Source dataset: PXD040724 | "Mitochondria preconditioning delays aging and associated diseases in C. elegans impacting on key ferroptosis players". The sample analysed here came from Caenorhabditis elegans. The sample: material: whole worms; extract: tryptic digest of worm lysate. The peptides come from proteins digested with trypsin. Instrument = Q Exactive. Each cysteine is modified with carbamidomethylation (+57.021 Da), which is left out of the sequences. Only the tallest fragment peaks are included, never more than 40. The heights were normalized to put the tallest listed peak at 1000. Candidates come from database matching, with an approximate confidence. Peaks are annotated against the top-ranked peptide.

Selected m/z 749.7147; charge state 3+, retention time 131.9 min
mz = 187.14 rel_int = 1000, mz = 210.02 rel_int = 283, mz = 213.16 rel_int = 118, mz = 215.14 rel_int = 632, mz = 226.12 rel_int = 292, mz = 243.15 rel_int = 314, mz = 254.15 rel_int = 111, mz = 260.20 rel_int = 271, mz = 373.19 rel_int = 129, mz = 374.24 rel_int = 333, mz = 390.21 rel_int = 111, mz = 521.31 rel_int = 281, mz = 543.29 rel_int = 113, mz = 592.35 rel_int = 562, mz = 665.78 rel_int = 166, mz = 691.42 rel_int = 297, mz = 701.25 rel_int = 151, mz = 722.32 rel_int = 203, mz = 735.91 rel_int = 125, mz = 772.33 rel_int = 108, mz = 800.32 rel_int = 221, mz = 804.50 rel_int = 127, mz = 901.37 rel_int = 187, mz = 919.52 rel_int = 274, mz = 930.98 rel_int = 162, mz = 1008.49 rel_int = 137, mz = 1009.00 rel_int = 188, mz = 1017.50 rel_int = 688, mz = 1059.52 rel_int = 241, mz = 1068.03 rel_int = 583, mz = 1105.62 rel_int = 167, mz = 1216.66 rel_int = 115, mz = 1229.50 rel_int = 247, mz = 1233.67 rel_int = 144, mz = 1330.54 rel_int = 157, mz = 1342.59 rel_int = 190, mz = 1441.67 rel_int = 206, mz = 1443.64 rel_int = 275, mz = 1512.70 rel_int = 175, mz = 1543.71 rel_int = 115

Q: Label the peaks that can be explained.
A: y2 at 260.20 | y3 at 374.24 | y4 at 521.31 | y5 at 592.35 | y6 at 691.42 | y7 at 804.50 | y8 at 919.52 | y10 at 1105.62 | y11 at 1233.67 | y16++ at 930.98 | b2 at 215.14 | b13 at 1443.64 | b13++ at 722.32 | y11-NH3 at 1216.66 | y18-NH3++ at 1008.49 | b3-H2O at 254.15 | a2 at 187.14 | int(IV) at 213.16 | int(NK) at 243.15 | int(FNK) at 390.21

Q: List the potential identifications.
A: {"ITGDFEDHVQSVDIVAFNKI": "99%"}

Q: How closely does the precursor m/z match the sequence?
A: The m/z calculates to 749.7146, so the error is +0.2 ppm.